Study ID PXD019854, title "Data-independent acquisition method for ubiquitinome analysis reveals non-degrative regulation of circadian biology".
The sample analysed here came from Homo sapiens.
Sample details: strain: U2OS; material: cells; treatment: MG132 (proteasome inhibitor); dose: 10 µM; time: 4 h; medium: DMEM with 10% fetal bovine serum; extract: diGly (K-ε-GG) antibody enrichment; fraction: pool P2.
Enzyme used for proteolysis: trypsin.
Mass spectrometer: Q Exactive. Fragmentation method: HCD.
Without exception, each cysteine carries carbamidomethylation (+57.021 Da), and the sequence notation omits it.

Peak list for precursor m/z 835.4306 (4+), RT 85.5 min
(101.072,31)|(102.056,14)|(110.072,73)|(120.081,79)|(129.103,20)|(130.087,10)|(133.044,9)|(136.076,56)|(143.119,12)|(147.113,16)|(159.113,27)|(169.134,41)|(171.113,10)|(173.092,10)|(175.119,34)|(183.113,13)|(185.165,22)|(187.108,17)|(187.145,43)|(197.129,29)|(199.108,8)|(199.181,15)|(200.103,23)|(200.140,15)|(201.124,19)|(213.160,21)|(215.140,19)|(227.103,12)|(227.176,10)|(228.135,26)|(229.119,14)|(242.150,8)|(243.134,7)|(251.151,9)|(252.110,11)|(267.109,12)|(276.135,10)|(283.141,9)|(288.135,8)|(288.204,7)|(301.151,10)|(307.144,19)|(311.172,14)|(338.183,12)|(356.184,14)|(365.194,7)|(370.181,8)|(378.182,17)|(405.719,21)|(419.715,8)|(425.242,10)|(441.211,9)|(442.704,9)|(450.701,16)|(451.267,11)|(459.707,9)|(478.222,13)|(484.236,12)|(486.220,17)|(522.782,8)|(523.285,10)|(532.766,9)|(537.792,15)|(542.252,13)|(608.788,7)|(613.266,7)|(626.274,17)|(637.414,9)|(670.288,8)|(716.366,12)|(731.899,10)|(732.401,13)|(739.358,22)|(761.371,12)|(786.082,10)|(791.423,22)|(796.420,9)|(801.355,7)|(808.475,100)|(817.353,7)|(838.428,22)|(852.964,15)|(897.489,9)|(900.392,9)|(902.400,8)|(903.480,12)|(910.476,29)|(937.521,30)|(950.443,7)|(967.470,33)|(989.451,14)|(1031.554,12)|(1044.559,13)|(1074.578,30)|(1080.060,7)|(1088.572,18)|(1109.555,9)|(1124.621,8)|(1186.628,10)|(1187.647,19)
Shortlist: {"LNM[+15.9949]HNLVEPVNK[+114.0429]DLEFQLHEPFLLYR": "confident, 99%"}
Elemental formula: C152H232N40O43S
Calculated mass: 3337.6918 Da
Precursor error: +0.5 ppm
Share of listed intensity explained: 65%
Bond coverage: 18 of 25
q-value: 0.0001
Organism: Homo sapiens
Measured neutral mass: 3337.693 Da
Fragment assignments: Q immonium = 101.07; E immonium = 102.06; H immonium = 110.07; F immonium = 120.08; Y immonium = 136.08; int. PV-CO = 169.13; y1+ = 175.12; int. LV-CO = 185.17; int. PV = 197.13; int. EP-CO = 199.11; int. LL-CO = 199.18; a2+ = 200.14; int. VE-CO = 201.12; int. LV = 213.16; int. LE-CO = 215.14; int. EP = 227.10; int. LL = 227.18; b2+ = 228.14; int. VE = 229.12; int. QL = 242.15; int. LE = 243.13; int. LH = 251.15; int. HN = 252.11; int. HE = 267.11; int. FQ = 276.14; b3-CH4SO+ = 311.17; y2+ = 338.18; int. HNL = 365.19; b6++ = 370.18; b7++ = 419.72; int. VEPV = 425.24; y3+ = 451.27; b8++ = 484.24; b9++ = 532.77; y8++ = 537.79; b5+ = 626.27; y11++ = 731.90; y11++ isotope = 732.40; b6+ = 739.36; y18+++ = 791.42; y12++ = 796.42; y6+ = 808.48; b7+ = 838.43; y13++ = 852.96; y14++ = 910.48; y7+ = 937.52; b8-NH3+ = 950.44; b8+ = 967.47; y15++ = 1031.55; y8+ = 1074.58; y16-NH3++ = 1080.06; y16++ = 1088.57; y18++ = 1186.63